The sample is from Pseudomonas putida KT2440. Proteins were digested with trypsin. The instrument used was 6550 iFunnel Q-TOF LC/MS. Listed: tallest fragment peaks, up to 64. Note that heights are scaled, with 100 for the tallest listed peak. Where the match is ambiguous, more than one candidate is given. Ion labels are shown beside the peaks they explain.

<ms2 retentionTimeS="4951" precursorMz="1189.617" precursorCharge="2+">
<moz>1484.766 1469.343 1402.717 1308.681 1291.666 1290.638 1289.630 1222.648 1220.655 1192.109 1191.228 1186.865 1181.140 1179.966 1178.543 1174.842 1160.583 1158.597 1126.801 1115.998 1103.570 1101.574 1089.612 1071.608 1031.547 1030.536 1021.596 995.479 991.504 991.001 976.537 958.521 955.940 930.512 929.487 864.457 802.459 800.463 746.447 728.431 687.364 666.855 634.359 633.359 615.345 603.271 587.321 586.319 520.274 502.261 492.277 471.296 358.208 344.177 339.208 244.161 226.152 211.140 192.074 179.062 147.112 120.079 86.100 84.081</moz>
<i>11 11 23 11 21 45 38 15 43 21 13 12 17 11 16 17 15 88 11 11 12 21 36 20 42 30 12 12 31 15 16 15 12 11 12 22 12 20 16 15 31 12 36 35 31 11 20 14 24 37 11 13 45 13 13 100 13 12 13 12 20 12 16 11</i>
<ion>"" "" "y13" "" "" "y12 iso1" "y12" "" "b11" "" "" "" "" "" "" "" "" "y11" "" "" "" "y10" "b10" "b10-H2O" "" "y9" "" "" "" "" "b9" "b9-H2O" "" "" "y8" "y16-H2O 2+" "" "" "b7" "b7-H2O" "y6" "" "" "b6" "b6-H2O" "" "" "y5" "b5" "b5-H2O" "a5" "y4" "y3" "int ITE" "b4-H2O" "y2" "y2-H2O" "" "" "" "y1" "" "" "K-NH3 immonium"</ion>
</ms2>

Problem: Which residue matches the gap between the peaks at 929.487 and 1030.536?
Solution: Gap of 101.049 observed, consistent with residue mass 101.048 for threonine (T).

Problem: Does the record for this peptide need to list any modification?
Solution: Negative.

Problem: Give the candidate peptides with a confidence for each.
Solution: LAATYIITELMGATELTDLNPK (very strong, 99%)

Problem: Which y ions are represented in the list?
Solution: y1, y2, y3, y4, y5, y6, y8, y9, y10, y11, y12 and y13.

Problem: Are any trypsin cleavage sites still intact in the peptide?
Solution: Missed cleavages: none.